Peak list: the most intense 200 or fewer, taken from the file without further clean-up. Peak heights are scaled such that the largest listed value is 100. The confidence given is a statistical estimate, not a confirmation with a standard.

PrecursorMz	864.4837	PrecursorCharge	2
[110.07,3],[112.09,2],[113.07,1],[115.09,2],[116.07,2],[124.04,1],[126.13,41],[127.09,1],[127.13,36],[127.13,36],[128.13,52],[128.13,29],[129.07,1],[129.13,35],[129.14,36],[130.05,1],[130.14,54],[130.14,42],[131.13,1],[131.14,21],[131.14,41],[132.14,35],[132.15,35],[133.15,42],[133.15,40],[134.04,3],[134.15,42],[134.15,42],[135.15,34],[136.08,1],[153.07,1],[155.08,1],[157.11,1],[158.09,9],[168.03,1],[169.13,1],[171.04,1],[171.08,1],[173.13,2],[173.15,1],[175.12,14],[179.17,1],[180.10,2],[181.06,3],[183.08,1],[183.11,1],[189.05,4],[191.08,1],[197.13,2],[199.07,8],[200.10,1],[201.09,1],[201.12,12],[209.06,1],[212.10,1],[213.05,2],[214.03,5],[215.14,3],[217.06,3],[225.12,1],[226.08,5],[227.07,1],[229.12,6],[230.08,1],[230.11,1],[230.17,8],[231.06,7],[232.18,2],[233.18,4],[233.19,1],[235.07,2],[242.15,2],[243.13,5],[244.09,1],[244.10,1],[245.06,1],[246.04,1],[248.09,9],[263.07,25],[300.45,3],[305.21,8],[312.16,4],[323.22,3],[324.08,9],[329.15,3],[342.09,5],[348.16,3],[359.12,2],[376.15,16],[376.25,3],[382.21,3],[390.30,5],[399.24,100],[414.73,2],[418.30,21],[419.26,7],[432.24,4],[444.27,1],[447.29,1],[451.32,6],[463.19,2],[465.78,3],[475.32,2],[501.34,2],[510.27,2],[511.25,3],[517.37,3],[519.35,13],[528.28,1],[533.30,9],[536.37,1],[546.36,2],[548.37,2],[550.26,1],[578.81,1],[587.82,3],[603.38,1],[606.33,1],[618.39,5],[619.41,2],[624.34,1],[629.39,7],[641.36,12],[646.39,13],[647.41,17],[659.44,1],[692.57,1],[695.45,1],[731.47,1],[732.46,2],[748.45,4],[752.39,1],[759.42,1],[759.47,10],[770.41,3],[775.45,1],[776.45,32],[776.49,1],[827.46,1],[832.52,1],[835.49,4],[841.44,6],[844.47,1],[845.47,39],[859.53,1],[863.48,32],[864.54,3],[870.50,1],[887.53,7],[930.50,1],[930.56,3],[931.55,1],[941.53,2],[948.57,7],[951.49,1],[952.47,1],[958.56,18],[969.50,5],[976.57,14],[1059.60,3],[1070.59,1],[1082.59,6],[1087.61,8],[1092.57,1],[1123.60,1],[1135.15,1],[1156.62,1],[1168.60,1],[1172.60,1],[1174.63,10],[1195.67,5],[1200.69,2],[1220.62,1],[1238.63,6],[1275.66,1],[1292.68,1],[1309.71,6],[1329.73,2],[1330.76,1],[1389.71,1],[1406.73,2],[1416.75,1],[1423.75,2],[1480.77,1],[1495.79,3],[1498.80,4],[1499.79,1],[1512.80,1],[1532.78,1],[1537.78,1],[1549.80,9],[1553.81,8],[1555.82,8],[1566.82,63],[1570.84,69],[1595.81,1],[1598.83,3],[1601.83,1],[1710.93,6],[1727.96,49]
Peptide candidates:
1. [TMTpro]-NNLLQAELEE[Dehydrated]LR | highly likely
Modifications: a TMTpro tag on the N-terminus and dehydration on E10
Elemental formula: C69[13C]7H127N19[15N]2O24
Monoisotopic mass: 1726.9538 Da
Backbone bonds with an ion: 10 of 11
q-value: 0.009
Observed mass: 1726.953 Da
Annotated peaks:
112.09 imm R-NH3
126.13 reporter ion
127.13 reporter ion
127.13 reporter ion
128.13 reporter ion
128.13 reporter ion
129.13 reporter ion
129.14 reporter ion
130.14 reporter ion
130.14 reporter ion
131.13 reporter ion
131.14 reporter ion
131.14 reporter ion
132.14 reporter ion
132.15 reporter ion
133.15 reporter ion
133.15 reporter ion
134.15 reporter ion
134.15 reporter ion
135.15 reporter ion
157.11 y1-H2O
158.09 y1-NH3
175.12 y1
305.21 whole tag
329.15 int. QAE
382.21 y3-NH3
399.24 y3
419.26 b1
510.27 y4-H2O
511.25 y4-NH3
528.28 y4
533.30 b2
618.39 a3
624.34 y5-NH3
641.36 y5
646.39 b3
731.47 a4
752.39 y6-H2O
759.47 b4
770.41 y6
841.44 y7
859.53 a5
870.50 b5-NH3
887.53 b5
941.53 b6-NH3
951.49 y8-H2O
952.47 y8-NH3
958.56 b6
969.50 y8
1070.59 b7-NH3
1082.59 y9
1087.61 b7
1195.67 y10
1200.69 b8
1292.68 y11-NH3
1309.71 y11
1329.73 b9
1423.75 b10-NH3
1727.96 parent

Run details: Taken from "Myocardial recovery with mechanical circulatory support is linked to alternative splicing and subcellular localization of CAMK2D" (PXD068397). The sample was taken from Homo sapiens. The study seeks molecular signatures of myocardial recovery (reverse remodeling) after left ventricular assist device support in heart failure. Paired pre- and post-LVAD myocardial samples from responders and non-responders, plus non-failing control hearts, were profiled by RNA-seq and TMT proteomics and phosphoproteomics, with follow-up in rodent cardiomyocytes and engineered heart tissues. The digesting enzyme was trypsin. Mass spectrometer used: Q Exactive HF-X. Peaks come from MaxQuant's processed lists, in which most multiply charged fragments are given as 1+.